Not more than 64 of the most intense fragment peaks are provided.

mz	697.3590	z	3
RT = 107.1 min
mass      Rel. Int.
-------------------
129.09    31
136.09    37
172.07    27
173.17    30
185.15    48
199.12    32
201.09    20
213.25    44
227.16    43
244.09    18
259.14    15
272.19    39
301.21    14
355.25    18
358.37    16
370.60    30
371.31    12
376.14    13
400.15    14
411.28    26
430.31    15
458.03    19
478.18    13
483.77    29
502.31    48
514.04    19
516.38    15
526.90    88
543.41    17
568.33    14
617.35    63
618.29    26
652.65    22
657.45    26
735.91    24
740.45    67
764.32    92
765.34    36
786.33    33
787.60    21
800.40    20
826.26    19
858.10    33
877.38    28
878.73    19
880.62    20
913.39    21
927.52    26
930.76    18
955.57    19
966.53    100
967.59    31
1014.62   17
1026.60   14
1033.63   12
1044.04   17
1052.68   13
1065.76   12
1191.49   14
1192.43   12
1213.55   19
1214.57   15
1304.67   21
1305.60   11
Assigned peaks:
y_2+ +PR 272.19
y_3+ +V 371.31
y_4+ +M 502.31
y_5+ +D 617.35
y_6+ +F 764.32
y_7+ +L 877.38
y_12+ 1304.67
y_12++ 652.65
y_16++ 858.10
b_2+ +VL 213.25
b_3+ +Y 376.14
b_6+ +PAL 657.45
b_7+ +E 786.33
b_12+ 1213.55
b_3-H2O+ 358.37
a_2+ 185.15
a_5+ 516.38
Y immonium 136.09
y_5+ iso1 618.29
y_6+ iso1 765.34
b_12+ iso1 1214.57
y_12+ iso1 1305.60
Rank 1: VLYPALEPDGSALFDMVPR, 0.99
PTMs: none; Theoretical neutral mass: 2089.0554 Da; Backbone bonds with an ion: 10 of 18; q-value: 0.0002; Neutral mass: 2089.055 Da

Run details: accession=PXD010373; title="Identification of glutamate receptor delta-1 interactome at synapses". Organism of origin: Mus musculus. The study maps proteins that bind the glutamate receptor delta-1 (GluD1) at developing synapses, to explain how it organises inhibitory synapses. GluD1 was immunoprecipitated from synaptic membrane fractions of postnatal day 15 mouse brains in three independent replicates, each compared with a control pull-down using total rabbit IgG. Conditions of this sample: strain: Swiss; material: brain synaptic membrane fraction; time: postnatal day 15; extract: immunoprecipitation, on-bead tryptic digest. The protease here was trypsin. Peptides were fragmented with HCD and the spectra were recorded on Orbitrap Fusion Lumos. Low-resolution MS/MS; allow 0.5 m/z on fragment masses.